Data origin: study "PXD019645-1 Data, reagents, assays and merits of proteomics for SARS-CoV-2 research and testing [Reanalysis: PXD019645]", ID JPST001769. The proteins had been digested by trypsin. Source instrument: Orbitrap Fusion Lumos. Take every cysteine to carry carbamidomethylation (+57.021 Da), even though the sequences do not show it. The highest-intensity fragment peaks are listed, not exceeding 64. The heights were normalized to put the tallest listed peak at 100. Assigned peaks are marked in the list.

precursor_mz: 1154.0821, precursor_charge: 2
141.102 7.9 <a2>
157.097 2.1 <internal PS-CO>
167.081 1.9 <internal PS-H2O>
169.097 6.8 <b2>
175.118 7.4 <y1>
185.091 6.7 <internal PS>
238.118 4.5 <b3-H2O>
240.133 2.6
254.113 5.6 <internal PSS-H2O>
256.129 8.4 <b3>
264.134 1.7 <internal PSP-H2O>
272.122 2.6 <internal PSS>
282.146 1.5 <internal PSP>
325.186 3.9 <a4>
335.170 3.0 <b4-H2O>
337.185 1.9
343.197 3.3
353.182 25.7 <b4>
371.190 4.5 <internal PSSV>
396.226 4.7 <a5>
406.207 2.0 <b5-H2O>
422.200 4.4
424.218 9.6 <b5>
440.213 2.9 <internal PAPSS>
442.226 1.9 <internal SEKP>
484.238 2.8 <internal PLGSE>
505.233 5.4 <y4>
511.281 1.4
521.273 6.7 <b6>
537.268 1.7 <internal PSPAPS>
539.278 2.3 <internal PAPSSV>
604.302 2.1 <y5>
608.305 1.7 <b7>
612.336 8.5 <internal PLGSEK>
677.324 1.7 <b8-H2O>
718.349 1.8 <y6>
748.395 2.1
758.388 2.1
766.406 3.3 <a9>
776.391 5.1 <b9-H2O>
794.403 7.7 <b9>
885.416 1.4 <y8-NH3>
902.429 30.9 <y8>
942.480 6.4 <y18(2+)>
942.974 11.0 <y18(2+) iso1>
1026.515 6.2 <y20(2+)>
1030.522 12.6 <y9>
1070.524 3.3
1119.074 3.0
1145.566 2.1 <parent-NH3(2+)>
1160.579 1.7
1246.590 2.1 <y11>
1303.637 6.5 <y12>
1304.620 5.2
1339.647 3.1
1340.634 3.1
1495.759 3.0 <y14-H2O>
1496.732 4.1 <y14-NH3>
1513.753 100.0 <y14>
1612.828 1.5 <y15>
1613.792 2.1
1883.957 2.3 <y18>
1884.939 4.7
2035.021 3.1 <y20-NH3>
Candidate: APSPAPSSVPLGSEKPSNVSQDR (prob. 0.99)
Formula: C97H159N29O36 | Calculated monoisotopic mass: 2306.1503 Da | Share of listed intensity explained: 89% | Observed mass: 2306.150 Da